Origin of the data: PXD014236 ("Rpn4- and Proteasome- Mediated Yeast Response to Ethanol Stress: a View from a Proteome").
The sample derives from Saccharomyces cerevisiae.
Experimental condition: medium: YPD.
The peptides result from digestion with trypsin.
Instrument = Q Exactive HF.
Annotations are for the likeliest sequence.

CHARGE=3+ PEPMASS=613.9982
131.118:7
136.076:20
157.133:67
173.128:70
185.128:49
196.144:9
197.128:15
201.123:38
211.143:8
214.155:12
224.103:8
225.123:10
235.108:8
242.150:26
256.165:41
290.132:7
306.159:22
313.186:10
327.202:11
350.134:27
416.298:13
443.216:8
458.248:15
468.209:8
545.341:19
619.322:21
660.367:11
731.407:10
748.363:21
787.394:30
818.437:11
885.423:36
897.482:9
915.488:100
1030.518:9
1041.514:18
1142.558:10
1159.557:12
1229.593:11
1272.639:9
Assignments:
* 416.30 = y3
* 545.34 = y4
* 660.37 = y5
* 731.41 = y6
* 818.44 = y7
* 915.49 = y8
* 458.25 = y8++
* 1030.52 = y9
* 1159.56 = y10
* 1272.64 = y11
* 185.13 = b2
* 256.17 = b3
* 327.20 = b4
* 897.48 = y8-H2O
* 157.13 = a2
* 214.16 = int(LQ-CO)
* 242.15 = int(LQ)
* 313.19 = int(ALQ)
Proposed peptides:
1. ALAALQIEDPSADELRK (very high, 99%)
Mods: none
Elemental formula: C79H134N22O28
Theoretical neutral mass: 1838.9738 Da
Precursor error: -0.6 ppm
Intensity explained: 51%
Bonds covered: 12 of 16
Neutral mass: 1838.973 Da
Termini: one end was not made by the enzyme